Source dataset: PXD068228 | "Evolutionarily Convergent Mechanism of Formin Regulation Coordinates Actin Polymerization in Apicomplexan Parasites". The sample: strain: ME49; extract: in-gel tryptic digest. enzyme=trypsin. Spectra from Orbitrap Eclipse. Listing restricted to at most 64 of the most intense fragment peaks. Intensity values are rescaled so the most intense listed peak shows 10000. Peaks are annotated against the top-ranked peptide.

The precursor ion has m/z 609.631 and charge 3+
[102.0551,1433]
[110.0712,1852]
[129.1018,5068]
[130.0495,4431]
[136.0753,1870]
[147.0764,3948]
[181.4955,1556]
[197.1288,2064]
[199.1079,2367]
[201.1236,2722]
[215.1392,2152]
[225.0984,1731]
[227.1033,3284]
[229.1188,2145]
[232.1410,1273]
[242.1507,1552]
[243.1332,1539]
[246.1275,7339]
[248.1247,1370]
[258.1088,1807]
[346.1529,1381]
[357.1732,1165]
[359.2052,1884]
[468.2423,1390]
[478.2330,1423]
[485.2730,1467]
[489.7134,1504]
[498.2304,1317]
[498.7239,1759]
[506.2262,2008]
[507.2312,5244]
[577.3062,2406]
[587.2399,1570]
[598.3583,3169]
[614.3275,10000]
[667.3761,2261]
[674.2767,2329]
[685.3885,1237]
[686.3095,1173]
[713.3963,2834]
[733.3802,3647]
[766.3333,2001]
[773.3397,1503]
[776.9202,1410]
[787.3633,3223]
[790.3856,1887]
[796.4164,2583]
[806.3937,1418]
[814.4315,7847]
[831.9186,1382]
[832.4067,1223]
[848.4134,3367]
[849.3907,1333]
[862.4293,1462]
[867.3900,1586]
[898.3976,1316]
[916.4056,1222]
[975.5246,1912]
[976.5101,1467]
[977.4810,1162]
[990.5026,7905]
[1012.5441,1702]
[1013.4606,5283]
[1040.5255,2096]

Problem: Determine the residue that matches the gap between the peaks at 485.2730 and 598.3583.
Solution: Gap: 113.0853 | Match: leucine or isoleucine (L/I) | Residue mass: 113.0841

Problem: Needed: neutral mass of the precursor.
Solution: Neutral mass: 1825.871 Da; formula: (m/z − 1.00728) × 3.

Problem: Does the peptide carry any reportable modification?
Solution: No, none.

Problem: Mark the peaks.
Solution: 814.4315 (b_7); 1013.4606 (y_9); 507.2312 (y_9^2); 130.0495 (y_1-NH3); 147.0764 (y_1); 227.1033 (internal-EP); 787.3633 (y_7); 598.3583 (b_5); 201.1236 (internal-LS); 796.4164 (b_7-H2O); 577.3062 (b_10^2); 199.1079 (internal-EP-CO); 674.2767 (y_6); 667.3761 (b_6-H2O); 215.1392 (internal-EI-CO); 229.1188 (internal-LD); 1040.5255 (b_9); 790.3856 (b_14^2); 110.0712 (Imm-H); 498.7239 (y_9-NH3^2); 225.0984 (internal-SH); 587.2399 (y_5); 242.1507 (internal-QL); 243.1332 (internal-EI); 485.2730 (b_4); 102.0551 (Imm-E); 468.2423 (b_4-NH3); 248.1247 (y_2); 498.2304 (y_9-H2O^2); 898.3976 (y_8-H2O); 685.3885 (b_6); 916.4056 (y_8)

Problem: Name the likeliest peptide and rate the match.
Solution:
1. KLDQLSEPEISHSDTQ, probability 0.99

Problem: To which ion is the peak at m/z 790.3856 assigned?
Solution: That peak, m/z 790.3856, is b_14^2: the first 14 residues (KLDQLSEPEISHSD), charge 2+.